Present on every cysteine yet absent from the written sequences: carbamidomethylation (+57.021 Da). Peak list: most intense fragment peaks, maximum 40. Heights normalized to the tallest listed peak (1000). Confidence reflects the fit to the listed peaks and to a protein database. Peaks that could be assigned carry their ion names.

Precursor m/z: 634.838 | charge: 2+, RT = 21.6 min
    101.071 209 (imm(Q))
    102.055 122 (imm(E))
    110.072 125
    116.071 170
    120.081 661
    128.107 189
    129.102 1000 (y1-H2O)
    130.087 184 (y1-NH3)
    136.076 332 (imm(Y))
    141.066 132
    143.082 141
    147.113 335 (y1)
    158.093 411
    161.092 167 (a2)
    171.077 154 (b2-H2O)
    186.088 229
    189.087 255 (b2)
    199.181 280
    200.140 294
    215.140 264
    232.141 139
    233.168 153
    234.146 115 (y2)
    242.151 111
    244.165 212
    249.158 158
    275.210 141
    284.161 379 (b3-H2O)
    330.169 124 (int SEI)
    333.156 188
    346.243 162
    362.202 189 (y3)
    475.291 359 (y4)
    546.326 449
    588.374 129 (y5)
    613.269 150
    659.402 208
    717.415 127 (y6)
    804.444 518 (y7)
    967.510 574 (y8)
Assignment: STIYSEILQSK [99%]
Intensity explained: 51%
Bond coverage: 9 of 10
Source protein: Protein SBE22 (SBE22, P38814)
Precursor neutral mass: 1267.661 Da
Order not shown by the fragments: S1-T2

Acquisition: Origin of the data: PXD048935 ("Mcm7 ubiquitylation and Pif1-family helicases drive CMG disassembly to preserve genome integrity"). Organism: Saccharomyces cerevisiae. Digestion: trypsin. MS instrument: Orbitrap Exploris 480.